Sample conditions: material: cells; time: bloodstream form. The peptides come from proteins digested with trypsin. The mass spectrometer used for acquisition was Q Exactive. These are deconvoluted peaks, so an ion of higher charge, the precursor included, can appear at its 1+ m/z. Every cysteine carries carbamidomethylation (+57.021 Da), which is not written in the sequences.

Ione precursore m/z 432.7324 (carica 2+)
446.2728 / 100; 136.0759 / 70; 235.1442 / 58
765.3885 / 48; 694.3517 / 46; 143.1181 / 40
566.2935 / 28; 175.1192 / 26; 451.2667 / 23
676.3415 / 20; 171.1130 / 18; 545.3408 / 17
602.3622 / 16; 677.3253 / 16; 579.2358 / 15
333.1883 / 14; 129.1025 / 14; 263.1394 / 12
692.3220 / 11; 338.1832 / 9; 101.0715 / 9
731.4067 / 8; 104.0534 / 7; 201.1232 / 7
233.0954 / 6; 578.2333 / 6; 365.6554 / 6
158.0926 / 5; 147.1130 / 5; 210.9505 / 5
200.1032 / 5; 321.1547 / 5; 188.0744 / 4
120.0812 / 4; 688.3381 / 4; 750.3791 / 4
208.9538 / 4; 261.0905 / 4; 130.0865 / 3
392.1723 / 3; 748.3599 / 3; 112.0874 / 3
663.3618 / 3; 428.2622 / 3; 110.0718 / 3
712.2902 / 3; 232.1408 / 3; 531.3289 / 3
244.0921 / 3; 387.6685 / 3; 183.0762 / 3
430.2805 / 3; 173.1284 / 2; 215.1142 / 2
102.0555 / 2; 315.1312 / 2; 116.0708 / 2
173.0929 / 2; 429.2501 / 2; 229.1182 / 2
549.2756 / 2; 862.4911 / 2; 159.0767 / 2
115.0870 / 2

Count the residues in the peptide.
The peptide has 7 residues.

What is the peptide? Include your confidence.
VAQDLYR
Chance of being right: 99%

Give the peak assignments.
y(1) at 175.1192, y(2) at 338.1832, y(3) at 451.2667, y(4) at 566.2935, y(5) at 694.3517, y(6) at 765.3885, b(2) at 171.1130, y(1)-NH3 at 158.0926, y(2)-NH3 at 321.1547, y(5)-H2O at 676.3415, y(5)-NH3 at 677.3253, y(6)-NH3 at 748.3599, a(2) at 143.1181, internal AQ at 200.1032, internal DL-CO at 201.1232, internal DL at 229.1182, internal QD at 244.0921, internal AQD at 315.1312, imm. Q at 101.0715, imm. R-NH3 at 112.0874, imm. Y at 136.0759